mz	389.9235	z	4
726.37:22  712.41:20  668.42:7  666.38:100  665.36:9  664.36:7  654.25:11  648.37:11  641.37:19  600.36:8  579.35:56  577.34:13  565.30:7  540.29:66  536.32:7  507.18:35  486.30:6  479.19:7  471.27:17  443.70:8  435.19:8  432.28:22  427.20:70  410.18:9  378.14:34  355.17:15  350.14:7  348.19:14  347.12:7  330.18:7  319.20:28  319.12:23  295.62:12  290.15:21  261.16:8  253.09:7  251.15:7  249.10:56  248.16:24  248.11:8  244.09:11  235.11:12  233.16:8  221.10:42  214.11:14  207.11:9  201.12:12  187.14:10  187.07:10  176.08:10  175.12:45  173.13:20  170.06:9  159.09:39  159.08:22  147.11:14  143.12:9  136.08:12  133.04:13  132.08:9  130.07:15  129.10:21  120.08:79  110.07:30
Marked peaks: 175.12 -> y1 +R, 290.15 -> y2 +D, 427.20 -> y3 +H, 214.11 -> y3++, 540.29 -> y4 +L, 726.37 -> y5 +W, 443.70 -> y6++ +C(cam), 410.18 -> y3-NH3, 355.17 -> y5-NH3++, 435.19 -> y6-NH3++, 248.11 -> b2-H2O, 249.10 -> b2-NH3, 378.14 -> b3-NH3, 507.18 -> b4-NH3, 654.25 -> b5-NH3, 251.15 -> internal-LH, 253.09 -> internal-HD, 319.12 -> internal-C(cam)W-CO, 347.12 -> internal-C(cam)W, 110.07 -> imm. H, 120.08 -> imm. F, 133.04 -> imm. C(cam), 159.09 -> imm. W
Rank 1: QHEEFC(cam)WLHDR (99%)
Elemental formula: C68H93N21O20S
Monoisotopic mass: 1555.6626 Da
Error: +1.4 ppm
Bonds covered: 6 of 10
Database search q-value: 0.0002
Taxon: Mytilus edulis
Neutral mass: 1555.665 Da

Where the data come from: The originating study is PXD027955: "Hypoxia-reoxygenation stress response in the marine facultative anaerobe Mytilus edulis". Biological source: Mytilus edulis. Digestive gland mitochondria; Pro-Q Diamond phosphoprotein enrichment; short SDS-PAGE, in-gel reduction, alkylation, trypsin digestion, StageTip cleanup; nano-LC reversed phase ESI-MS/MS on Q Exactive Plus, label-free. Experimental condition: material: digestive gland mitochondria; extract: phosphoprotein enrichment; treatment: hypoxia-reoxygenation (10 min anoxia, 15 min reoxygenation). Digestion enzyme: trypsin.